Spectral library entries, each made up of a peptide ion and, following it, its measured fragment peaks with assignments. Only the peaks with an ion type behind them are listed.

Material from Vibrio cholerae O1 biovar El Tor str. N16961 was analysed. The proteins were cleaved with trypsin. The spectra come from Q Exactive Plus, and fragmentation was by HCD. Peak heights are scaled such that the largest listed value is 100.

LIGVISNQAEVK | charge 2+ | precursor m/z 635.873
1044.567   99 = y10;
987.541   7 = y9;
888.477   74 = y8;
775.394   53 = y7;
688.358   11 = y6;
446.262   12 = y4;
383.266   14 = b4;
357.213   6 = y3-H2O;
355.270   19 = a4;
284.197   34 = b3;
270.181   12 = int(IGV);
246.182   7 = y2;
227.175   39 = b2;
199.180   100 = a2;
147.112   25 = y1;
130.086   15 = y1-NH3;
129.102   43 = y1-H2O;
102.055   9 = imm. E;
101.071   19 = imm. Q
Match confidence: 0.99

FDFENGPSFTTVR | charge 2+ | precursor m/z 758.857
1107.537   14 = y10;
1090.501   10 = y10-NH3;
978.499   32 = y9;
961.460   9 = y9-NH3;
864.455   53 = y8;
807.432   49 = y7;
749.858   27 = precursor-H2O(2+);
476.279   12 = y4;
410.167   8 = b3;
375.233   9 = y3;
263.101   34 = b2;
235.107   19 = a2;
175.118   32 = y1;
120.080   100 = imm. F;
102.055   10 = imm. E
Match confidence: 0.99

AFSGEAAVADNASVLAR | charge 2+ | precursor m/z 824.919
1430.704   14 = y15;
1286.658   5 = y13;
1157.621   29 = y12;
1086.590   42 = y11;
1015.545   48 = y10;
916.478   100 = y9;
845.440   31 = y8;
730.415   21 = y7;
634.278   7 = b7;
563.243   7 = b6;
359.239   6 = y3;
306.144   5 = b3;
274.101   6 = int(SGE);
258.106   8 = int(GEA);
219.111   6 = b2;
191.117   8 = a2;
175.119   4 = y1;
145.060   4 = int(SG);
120.080   17 = imm. F
Match confidence: 0.99

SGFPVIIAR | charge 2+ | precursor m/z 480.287
668.443   63 = y6;
571.392   20 = y5;
472.323   32 = y4;
359.238   5 = y3;
334.724   9 = y6(2+);
310.212   5 = int(PVI);
292.126   3 = b3;
197.127   14 = int(PV);
175.118   5 = y1;
169.132   20 = int(PV-CO);
120.080   100 = imm. F
Match confidence: 0.99

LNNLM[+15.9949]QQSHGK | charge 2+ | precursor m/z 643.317
1058.493   22 = y9;
994.494   13 = y9-CH4SO;
944.449   8 = y8;
880.452   17 = y8-CH4SO;
841.371   5 = b7-NH3;
831.369   40 = y7;
767.373   28 = y7-CH4SO;
684.334   21 = y6;
667.315   6 = y6-NH3;
556.279   15 = y5;
539.257   5 = y5-NH3;
529.750   9 = y9(2+);
428.222   25 = y4;
342.176   25 = b3;
341.191   15 = y3;
325.150   8 = b3-NH3;
257.122   5 = int(QQ);
229.091   15 = int(NN);
228.133   39 = b2;
211.106   8 = b2-NH3;
204.133   31 = y2;
200.138   15 = a2;
147.112   22 = y1;
130.085   16 = y1-NH3;
129.102   39 = y1-H2O;
110.071   100 = imm. H;
101.071   6 = imm. Q
Match confidence: 0.99

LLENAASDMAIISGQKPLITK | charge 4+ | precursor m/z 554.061
1084.666   37 = y10;
971.582   65 = y9;
884.552   26 = y8;
814.391   21 = b8;
801.447   5 = y15(2+);
699.474   6 = y6;
634.898   30 = y12(2+);
612.334   11 = b6;
599.378   14 = y11(2+);
595.307   11 = b6-NH3;
571.378   41 = y5;
542.839   23 = y10(2+);
541.296   42 = b5;
486.296   20 = y9(2+);
470.259   17 = b4;
428.211   17 = int(LENA);
405.142   16 = int(ASDM);
357.176   13 = int(LEN);
334.104   13 = int(SDM);
318.110   14 = int(DMA);
316.167   10 = int(MAI);
315.129   5 = int(ENA);
297.118   11 = int(ENA-H2O);
273.118   12 = int(SGQ);
248.160   34 = y2;
227.174   35 = b2;
199.180   62 = a2;
147.112   49 = y1;
130.086   23 = y1-NH3;
129.102   100 = y1-H2O;
104.053   42 = imm. M;
102.055   8 = imm. E;
101.071   14 = imm. Q
Match confidence: 0.99